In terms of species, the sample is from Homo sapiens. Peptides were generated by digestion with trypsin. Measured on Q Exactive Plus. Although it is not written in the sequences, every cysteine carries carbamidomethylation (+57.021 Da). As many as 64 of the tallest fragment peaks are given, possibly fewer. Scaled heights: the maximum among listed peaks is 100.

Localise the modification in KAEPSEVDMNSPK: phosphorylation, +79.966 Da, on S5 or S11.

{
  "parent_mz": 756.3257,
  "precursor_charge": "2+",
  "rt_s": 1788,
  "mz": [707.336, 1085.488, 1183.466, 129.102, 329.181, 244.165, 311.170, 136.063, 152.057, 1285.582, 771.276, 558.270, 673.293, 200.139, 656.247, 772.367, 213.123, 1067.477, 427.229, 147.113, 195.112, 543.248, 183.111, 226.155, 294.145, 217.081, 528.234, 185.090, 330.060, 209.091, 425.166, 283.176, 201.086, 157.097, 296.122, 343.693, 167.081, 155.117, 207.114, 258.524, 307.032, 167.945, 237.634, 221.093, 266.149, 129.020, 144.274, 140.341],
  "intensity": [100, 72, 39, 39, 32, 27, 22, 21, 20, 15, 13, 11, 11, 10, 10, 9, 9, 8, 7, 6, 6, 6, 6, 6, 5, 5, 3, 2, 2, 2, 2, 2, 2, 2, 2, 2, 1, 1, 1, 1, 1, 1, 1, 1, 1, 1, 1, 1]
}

So it is S11: KAEPSEVDMNS[+79.9663]PK. The evidence from y5 at 656.247 and y6 at 771.276 fits S11 and not S5.

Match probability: 99%
Peak assignments:
  129.102 y1-H2O
  147.113 y1
  157.097 int. PS-CO
  167.081 int. PS-H2O
  183.111 b2-NH3
  185.090 int. PS
  200.139 b2
  201.086 int. AE
  217.081 int. SE
  226.155 y2-H2O
  244.165 y2
  311.170 b3-H2O
  329.181 b3
  427.229 y4-H3PO4
  543.248 y10-H3PO4++
  558.270 y5-H3PO4
  656.247 y5
  673.293 y6-H3PO4
  707.336 parent-H3PO4++
  771.276 y6
  772.367 y7-H3PO4
  1085.488 y10-H3PO4
  1183.466 y10
  1285.582 y12-H3PO4